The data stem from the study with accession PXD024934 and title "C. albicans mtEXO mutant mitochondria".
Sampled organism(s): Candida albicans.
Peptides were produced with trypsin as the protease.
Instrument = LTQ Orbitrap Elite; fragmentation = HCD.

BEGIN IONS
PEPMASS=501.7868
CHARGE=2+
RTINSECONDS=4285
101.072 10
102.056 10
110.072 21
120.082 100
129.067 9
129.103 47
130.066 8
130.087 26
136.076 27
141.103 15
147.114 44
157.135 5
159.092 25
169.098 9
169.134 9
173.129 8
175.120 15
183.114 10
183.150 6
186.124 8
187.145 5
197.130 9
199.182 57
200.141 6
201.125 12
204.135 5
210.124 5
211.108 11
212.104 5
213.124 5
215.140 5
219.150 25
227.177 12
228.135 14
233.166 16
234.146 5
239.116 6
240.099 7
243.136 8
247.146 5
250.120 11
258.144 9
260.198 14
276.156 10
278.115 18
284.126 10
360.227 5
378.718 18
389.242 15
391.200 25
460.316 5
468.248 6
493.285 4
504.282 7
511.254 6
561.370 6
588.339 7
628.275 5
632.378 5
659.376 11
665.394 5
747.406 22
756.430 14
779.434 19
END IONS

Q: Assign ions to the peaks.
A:
y1 147.114
y3 360.227
y5 588.339
y6 659.376
y7 756.430
y7++ 378.718
b2 247.146
y1-H2O 129.103
y1-NH3 130.087
a2 219.150
int(PAD) 284.126
int(PADIN) 511.254
immonium F 120.082

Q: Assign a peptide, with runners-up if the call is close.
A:
- VFPADINVK 0.99

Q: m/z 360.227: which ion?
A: For m/z 360.227, the assignment is y3: the last 3 residues (NVK), charge 1+.

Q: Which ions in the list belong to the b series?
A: b2.